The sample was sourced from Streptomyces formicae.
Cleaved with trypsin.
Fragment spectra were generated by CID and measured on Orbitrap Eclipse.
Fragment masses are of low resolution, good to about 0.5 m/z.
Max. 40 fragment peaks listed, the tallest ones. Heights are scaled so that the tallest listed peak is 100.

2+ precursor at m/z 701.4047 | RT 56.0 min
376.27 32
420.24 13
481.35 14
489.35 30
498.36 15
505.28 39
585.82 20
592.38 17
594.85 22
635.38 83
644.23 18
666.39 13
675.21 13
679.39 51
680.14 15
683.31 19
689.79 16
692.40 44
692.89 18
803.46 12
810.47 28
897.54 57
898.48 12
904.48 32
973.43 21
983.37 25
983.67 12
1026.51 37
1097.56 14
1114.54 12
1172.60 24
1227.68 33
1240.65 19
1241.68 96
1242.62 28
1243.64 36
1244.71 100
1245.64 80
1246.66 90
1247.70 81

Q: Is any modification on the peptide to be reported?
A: Yes. To be listed: a TMTpro tag on the N-terminus.

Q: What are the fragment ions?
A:
y4+	498.36
y7+ +PNT	810.47
y8+ +S	897.54
y9+ +E	1026.51
b1+ +[+304.2071]-A	376.27
b2+ +E	505.28
b3+ +S	592.38
b5+ +PN	803.46
b6+ +T	904.48
b8+ +PL	1114.54
b9+ +I	1227.68
y4-NH3+	481.35
b8-NH3+	1097.56
p-H2O++	692.40
y8+ 13C	898.48

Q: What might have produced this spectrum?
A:
1) [+304.2071]-AESPNTPLIR (confidence 99%)

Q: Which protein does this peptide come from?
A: Putative ribose/arabinose operon repressor, lacI-family transcriptional regulator (KY5_6166, A0A291QI79), residues 210 to 219.